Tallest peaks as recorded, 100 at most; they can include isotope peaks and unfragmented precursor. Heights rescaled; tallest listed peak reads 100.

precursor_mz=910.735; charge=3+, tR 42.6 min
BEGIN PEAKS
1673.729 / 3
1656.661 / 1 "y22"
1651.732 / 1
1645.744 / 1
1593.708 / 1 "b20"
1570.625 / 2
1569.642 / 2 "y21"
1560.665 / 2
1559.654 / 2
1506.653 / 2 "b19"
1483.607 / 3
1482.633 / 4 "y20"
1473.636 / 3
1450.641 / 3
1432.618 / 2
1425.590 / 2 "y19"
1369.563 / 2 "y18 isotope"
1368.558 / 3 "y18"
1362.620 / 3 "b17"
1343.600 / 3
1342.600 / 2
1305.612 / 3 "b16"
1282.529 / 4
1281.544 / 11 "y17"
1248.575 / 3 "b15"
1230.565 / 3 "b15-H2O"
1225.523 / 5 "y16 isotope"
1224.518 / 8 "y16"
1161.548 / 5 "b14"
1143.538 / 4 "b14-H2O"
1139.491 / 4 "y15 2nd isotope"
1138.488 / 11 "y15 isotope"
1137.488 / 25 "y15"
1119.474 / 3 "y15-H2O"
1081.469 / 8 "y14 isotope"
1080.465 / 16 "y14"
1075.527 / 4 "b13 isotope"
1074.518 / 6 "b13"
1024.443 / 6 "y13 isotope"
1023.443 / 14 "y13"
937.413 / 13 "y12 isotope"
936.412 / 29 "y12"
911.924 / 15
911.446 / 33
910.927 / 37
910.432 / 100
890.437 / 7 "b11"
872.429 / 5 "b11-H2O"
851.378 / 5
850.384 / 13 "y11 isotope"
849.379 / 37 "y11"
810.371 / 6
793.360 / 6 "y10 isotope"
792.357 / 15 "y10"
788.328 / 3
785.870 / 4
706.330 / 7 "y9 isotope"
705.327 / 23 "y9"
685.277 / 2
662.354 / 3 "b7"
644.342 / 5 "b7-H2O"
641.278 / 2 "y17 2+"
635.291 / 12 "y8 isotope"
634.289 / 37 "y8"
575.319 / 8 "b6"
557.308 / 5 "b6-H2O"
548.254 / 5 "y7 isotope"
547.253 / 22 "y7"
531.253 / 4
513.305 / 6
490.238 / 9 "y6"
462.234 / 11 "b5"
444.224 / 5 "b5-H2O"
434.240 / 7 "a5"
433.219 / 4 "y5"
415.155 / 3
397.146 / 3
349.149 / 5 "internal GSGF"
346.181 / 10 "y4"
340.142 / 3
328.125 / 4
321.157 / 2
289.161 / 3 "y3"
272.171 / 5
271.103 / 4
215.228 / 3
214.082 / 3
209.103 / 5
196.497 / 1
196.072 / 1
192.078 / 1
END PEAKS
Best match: IGSGFLSGGGGPSSSGGSGSGGSSGSASGGSGGGR
Confidence: confident, 99%
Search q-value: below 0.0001
From protein: Zinc finger protein 281 (Znf281, Q99LI5)
Species: Mus musculus
Neutral mass: 2729.183 Da

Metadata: Taxonomy: Mus musculus. The sample: material: nuclear extract; extract: GFP-trap immunoprecipitate. The digestion used trypsin. Fragmentation by HCD; spectra measured on Q Exactive HF-X.